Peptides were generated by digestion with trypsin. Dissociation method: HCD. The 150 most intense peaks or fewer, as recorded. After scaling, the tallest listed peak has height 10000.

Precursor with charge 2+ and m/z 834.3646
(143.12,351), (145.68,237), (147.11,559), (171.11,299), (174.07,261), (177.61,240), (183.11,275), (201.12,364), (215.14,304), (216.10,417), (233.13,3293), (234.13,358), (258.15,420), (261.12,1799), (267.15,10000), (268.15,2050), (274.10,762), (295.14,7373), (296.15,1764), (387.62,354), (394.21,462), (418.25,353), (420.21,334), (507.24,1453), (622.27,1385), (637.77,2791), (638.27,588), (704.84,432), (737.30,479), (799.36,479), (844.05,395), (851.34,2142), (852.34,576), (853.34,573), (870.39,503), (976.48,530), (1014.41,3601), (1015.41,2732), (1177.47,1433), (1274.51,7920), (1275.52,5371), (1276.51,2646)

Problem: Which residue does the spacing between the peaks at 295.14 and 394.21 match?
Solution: The gap equals 99.07 and corresponds to valine (V), which has a residue mass of 99.07.

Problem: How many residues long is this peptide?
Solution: 14 residues.

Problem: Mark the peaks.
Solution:
y1 +K 147.11
y4 +GSE 420.21
y5 +S 507.24
y6 +D 622.27
y7 +D 737.30
y8 +N 851.34
y9 +Y 1014.41
y10 +Y 1177.47
y11 +P 1274.51
y11++ 637.77
b2 +FF 295.14
b3 +V 394.21
y2-H2O 258.15
a2 267.15
int(PY-CO) 233.13
int(PY) 261.12
int(GSE) 274.10
int(PY-CO) isotope 234.13
a2 isotope 268.15
b2 isotope 296.15
y11++ isotope 638.27
y8 isotope 852.34
y9 isotope 1015.41
y11 isotope 1275.52

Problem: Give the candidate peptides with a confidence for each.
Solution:
1. FFVPYYNDDSGSEK: high

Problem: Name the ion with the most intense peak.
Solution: It is a2 at m/z 267.15: the first 2 residues (FF), charge 1+, minus CO.

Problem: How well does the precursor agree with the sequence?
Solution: A theoretical m/z of 834.3648 puts the error at -0.3 ppm.

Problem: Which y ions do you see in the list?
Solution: y1, y4, y5, y6, y7, y8, y9, y10 and y11.

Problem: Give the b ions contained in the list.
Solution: b2 and b3.